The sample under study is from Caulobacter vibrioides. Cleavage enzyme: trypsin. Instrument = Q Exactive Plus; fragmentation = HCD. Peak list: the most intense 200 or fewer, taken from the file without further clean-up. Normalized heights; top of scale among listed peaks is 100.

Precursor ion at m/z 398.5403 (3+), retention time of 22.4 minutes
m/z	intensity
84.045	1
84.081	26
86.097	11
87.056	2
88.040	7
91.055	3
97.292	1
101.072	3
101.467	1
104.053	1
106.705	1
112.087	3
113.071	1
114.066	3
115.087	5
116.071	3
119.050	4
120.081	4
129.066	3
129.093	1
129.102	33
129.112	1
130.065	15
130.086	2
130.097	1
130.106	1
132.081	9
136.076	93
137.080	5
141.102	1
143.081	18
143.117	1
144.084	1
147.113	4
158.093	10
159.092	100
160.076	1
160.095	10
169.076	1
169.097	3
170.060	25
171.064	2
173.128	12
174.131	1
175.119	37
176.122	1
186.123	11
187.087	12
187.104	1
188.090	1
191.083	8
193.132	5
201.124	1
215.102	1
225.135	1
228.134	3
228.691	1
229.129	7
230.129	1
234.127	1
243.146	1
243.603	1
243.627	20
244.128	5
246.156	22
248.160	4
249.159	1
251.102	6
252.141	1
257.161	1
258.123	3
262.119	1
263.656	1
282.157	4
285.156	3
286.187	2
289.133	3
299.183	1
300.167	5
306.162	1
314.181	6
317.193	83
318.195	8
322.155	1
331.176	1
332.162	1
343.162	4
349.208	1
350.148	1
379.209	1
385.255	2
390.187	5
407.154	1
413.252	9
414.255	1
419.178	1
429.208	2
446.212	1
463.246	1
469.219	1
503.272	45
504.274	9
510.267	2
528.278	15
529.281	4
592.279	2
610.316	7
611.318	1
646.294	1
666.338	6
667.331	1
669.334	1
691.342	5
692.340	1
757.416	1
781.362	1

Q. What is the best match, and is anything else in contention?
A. GKGAVDYWAAR (confidence 99%)

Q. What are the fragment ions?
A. imm(W) at 159.092; imm(Y) at 136.076; y3 at 317.193; y4 at 503.272; y1 at 175.119; imm(K-17) at 84.081; y2 at 246.156; y4-17(2+) at 243.627; internal-AA at 143.081; b6 at 528.278; b2 at 186.123; imm(W) iso1 at 160.095; y1-17 at 158.093; y4 iso1 at 504.274; b5 at 413.252; y3 iso1 at 318.195; imm(D) at 88.040; y2-17 at 229.129; b4 at 314.181; y5 at 666.338; internal-AA-28 at 115.087; b7 at 691.342; y4-17(2+) iso1 at 244.128; y3-17 at 300.167; imm(Y) iso1 at 137.080; internal-GAVD at 343.162; b6 iso1 at 529.281; internal-GAV at 228.134; internal-GA-28 at 101.072; internal-WA at 258.123; imm(R-17) at 112.087; internal-GA at 129.066; b2-17 at 169.097; a4 at 286.187; a5 at 385.255; b6-18 at 510.267; imm(R) at 129.112; b3-18 at 225.135; y1 iso1 at 176.122; internal-VD at 215.102; b5 iso1 at 414.255; internal-KGA at 257.161; y6 at 781.362; y4(2+) at 252.141; internal-YW at 350.148; b3 at 243.146; internal-YW-28 at 322.155; internal-WA-28 at 230.129; b7 iso1 at 692.340; y3-18 at 299.183; internal-AA iso1 at 144.084; b3-18(2+) at 113.071

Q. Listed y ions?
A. y1, y2, y3, y4, y5 and y6.

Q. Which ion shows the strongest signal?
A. Assignment for m/z 159.092: imm(W), i.e. the immonium ion of tryptophan.